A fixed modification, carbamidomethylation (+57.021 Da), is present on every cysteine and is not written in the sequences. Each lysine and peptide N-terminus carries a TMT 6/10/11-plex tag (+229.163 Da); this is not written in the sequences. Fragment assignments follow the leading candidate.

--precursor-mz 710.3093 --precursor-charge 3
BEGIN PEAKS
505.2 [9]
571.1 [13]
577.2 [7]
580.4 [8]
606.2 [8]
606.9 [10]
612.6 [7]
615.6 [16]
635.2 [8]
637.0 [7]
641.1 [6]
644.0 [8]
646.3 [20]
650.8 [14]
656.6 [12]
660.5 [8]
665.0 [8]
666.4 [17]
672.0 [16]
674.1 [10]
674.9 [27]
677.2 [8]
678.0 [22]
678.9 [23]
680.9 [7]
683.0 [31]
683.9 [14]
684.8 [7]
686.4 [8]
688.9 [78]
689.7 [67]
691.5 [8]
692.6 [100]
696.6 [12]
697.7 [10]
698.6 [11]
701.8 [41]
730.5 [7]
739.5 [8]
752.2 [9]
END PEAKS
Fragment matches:
505.2: y2
688.9: y9++
752.2: b4
580.4: b7++
615.6: b8++
739.5: b10++ or y4
First choice: CPQHCCSACSM[Oxidation]EK
Chance of being right: 90%
Alternatives: none
Mods: oxidation on M11 | Precursor error: +1.3 ppm | From protein: Histone-lysine N-methyltransferase NSD3 (NSD3, Q9BZ95) | Measured neutral mass: 2127.906 Da | Residues the ladder does not order: C1-H4, C5-S7, C9-M11, E12-K13

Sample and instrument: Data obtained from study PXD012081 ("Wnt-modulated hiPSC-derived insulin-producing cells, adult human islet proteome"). Sample: Homo sapiens. Recorded for this sample: run type: fraction series; material: hiPSC-derived pancreatic endocrine cells and adult pancreatic islets (mixed in TMT pool); extract: basic pH reversed-phase peptide fraction. Digestion of the proteins employed trypsin. Instrument: Orbitrap Fusion (fragmentation by CID). MS2 resolution: low (0.5 m/z tolerance).